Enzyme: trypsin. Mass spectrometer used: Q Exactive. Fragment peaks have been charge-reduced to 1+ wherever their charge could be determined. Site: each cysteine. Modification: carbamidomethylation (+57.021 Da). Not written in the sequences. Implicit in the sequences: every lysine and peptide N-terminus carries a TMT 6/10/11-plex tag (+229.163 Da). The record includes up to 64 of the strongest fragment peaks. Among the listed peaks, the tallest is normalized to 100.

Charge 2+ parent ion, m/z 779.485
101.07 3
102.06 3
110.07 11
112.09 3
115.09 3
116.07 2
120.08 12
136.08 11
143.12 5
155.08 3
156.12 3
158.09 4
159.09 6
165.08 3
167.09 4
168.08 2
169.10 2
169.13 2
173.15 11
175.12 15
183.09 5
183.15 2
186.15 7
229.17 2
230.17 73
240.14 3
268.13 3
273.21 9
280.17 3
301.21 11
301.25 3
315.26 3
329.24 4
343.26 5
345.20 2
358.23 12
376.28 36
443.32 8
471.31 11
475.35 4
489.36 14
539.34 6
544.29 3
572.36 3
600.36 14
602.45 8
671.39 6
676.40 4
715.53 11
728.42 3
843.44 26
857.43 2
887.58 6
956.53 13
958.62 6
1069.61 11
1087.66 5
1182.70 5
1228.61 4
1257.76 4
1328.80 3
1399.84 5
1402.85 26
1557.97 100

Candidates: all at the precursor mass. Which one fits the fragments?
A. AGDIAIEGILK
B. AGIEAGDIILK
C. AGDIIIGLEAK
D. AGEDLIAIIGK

Pick B, AGIEAGDIILK. Matching b and y ions: 9 for A, 18 for B, 5 for C and 5 for D.

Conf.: confident, 99%
Peak annotations: imm(E) = 102.06, cleaved tag = 230.17, a1 = 273.21, b1 = 301.21, b2 = 358.23, y1 = 376.28, a3 = 443.32, b3 = 471.31, y2 = 489.36, a4 = 572.36, b4 = 600.36, y3 = 602.45, b5 = 671.39, y4 = 715.53, b6 = 728.42, b7 = 843.44, y6 = 887.58, b8 = 956.53, y7 = 958.62, b9 = 1069.61, y8 = 1087.66, b10 = 1182.70, y10 = 1257.76, precursor = 1557.97